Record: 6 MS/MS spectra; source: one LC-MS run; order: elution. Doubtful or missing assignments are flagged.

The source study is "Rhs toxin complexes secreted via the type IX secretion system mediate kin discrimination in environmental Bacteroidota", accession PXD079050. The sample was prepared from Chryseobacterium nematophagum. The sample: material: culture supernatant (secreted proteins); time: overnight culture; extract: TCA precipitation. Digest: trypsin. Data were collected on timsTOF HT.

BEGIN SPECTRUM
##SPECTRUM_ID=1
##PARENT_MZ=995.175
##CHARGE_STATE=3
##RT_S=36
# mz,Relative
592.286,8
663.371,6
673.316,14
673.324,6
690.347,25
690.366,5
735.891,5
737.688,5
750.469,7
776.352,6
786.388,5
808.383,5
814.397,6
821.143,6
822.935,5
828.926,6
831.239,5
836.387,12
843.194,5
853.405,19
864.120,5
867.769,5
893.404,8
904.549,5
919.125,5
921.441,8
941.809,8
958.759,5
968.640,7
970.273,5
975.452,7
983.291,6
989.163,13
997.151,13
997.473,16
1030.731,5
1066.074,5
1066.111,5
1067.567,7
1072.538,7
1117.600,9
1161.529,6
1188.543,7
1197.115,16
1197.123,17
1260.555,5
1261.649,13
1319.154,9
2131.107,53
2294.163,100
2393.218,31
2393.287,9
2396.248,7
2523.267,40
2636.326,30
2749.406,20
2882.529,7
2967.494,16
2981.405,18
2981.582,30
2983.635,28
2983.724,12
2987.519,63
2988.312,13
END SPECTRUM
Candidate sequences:
1) YALNEVYGAYAITVMHEDFPGVLVVGR | 0.60
Neutral mass: 2982.503 Da
Fragment assignments: 2131.107 y20, 2294.163 y21, 2393.218 y22, 1197.123 y22²⁺, 1261.649 y23²⁺, 2636.326 y24, 2749.406 y25, 690.347 b6, 853.405 b7, 673.316 b6-NH3, 836.387 b7-NH3, 893.404 b8-NH3, 989.163 prec-H2O³⁺

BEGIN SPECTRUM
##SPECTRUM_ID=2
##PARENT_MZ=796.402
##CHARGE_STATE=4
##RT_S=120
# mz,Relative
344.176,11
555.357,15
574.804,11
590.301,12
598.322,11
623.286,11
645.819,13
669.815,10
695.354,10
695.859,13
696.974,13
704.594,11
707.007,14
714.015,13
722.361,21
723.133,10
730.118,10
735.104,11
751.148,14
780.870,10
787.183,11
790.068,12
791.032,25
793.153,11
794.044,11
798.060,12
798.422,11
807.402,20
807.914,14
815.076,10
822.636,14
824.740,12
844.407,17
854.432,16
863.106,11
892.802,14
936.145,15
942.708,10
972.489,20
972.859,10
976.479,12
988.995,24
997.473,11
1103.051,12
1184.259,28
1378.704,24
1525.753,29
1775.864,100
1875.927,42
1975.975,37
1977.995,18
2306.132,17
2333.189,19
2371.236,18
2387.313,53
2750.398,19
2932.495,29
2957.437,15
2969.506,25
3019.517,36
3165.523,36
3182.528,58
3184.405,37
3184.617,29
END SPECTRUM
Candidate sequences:
1) YSQMLVEKDITVYSFC(+57.02)EHHFLPIIGR | 0.90
Modifications: carbamidomethylation on C16 | Formula: C146H220N36O40S2 | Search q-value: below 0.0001 | Protein: GTP cyclohydrolase 1 (folE, A0A3M7TBQ9) | Residues: 92-117 | Neutral mass: 3181.579 Da
Fragment assignments: 555.357 y5, 1378.704 y11, 1525.753 y12, 1775.864 y14, 1975.975 y16, 2932.495 y24, 3019.517 y25, 623.286 b5, 722.361 b6, 645.819 b11-H2O²⁺, 695.354 b12-H2O²⁺, 695.859 b12-NH3²⁺

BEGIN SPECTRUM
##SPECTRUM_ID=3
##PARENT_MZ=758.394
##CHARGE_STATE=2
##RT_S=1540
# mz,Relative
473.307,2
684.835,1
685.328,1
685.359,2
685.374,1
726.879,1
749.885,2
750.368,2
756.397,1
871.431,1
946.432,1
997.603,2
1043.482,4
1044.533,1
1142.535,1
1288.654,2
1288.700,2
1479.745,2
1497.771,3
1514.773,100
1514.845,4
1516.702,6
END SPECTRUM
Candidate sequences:
1) RSLDNVADGDVQVK | 0.90
Modifications: none | Formula: C62H106N20O24 | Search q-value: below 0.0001 | Neutral mass: 1514.773 Da
Fragment assignments: 473.307 y4, 1044.533 y10, 685.359 b6, 756.397 b7, 871.431 b8, 1043.482 b10, 1142.535 b11, 685.328 b13²⁺, 749.885 prec-NH3²⁺

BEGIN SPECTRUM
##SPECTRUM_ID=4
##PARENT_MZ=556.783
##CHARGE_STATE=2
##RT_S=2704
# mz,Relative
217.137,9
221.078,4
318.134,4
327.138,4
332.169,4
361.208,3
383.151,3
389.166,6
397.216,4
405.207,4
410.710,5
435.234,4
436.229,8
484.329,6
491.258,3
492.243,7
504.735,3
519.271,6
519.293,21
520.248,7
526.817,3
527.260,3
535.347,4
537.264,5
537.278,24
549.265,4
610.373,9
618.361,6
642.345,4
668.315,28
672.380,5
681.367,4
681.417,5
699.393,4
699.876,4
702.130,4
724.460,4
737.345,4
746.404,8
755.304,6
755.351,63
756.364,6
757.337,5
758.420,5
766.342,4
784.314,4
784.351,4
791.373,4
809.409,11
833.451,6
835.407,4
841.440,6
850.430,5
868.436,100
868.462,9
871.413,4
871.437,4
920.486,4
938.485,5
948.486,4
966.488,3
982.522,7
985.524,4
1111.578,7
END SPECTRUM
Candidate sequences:
1) MILSMTGFGR | 0.99
Modifications: none | Formula: C48H81N13O13S2 | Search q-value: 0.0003 | Neutral mass: 1111.551 Da
Fragment assignments: 436.229 y4, 537.278 y5, 668.315 y6, 755.351 y7, 868.436 y8, 491.258 y9²⁺, 519.271 y5-H2O, 520.248 y5-NH3, 737.345 y7-H2O, 850.430 y8-H2O, 217.137 a2

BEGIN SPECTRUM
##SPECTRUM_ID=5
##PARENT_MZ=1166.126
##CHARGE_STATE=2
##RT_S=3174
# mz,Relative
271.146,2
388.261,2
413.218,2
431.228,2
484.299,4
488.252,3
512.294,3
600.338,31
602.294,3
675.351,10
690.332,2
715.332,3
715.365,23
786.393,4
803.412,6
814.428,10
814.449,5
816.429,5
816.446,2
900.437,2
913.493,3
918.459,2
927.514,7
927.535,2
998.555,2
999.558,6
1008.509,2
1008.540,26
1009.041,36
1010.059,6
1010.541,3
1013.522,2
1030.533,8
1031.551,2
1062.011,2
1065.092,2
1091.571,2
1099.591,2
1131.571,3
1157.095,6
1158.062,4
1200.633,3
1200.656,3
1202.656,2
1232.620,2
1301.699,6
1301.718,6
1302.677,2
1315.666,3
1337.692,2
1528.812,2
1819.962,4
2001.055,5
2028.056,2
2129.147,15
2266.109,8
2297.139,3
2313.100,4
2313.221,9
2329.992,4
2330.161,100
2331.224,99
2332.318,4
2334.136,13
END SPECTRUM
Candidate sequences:
1) AMIPVYQNITTTAIVDPDQIK | 0.99
Modifications: none | Formula: C104H171N25O33S | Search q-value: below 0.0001 | Protein: Malonyl CoA-acyl carrier protein transacylase (fabD, A0A3M7TD08) | Residues: 217-237 | Neutral mass: 2330.237 Da
Fragment assignments: 388.261 y3, 600.338 y5, 715.365 y6, 814.428 y7, 927.514 y8, 998.555 y9, 1099.591 y10, 1200.656 y11, 1301.699 y12, 1528.812 y14, 1819.962 y16, 1008.540 y18²⁺, 2129.147 y19, 1065.092 y19²⁺, 413.218 b4, 512.294 b5, 675.351 b6, 803.412 b7, 1030.533 b9, 1131.571 b10, 1232.620 b11, 786.393 b7-NH3, 900.437 b8-NH3, 1013.522 b9-NH3, 1315.666 b12-H2O, 484.299 a5, 1157.095 prec-H2O²⁺, 2331.224 prec, 488.252 int. PVYQ, 602.294 int. PVYQN, 1009.041 y18²⁺ M+1

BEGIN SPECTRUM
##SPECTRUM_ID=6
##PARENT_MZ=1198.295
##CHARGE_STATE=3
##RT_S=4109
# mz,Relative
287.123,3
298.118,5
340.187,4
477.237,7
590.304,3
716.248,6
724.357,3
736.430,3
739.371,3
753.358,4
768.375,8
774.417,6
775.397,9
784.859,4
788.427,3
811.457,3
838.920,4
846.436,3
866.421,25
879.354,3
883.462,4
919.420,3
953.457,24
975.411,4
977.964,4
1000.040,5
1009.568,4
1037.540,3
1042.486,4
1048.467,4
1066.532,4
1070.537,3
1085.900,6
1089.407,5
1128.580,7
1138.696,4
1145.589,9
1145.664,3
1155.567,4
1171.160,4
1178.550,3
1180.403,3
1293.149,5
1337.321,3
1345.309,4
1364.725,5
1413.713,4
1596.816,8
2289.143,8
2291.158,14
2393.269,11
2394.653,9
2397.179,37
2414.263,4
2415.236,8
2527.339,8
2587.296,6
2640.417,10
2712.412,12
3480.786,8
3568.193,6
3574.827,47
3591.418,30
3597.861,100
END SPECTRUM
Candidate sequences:
1) LPEVAEEIKVVTFIAGEGDISTDLLSPGNQAHSR | 0.60
Neutral mass: 3591.863 Da
Fragment assignments: 866.421 y8, 953.457 y9, 477.237 y9²⁺, 1066.532 y10, 590.304 y11²⁺, 2712.412 y26, 340.187 b3, 768.375 b7, 1009.568 b9, 2414.263 b23, 2527.339 b24, 2640.417 b25, 811.457 b15-H2O²⁺, 2397.179 b23-NH3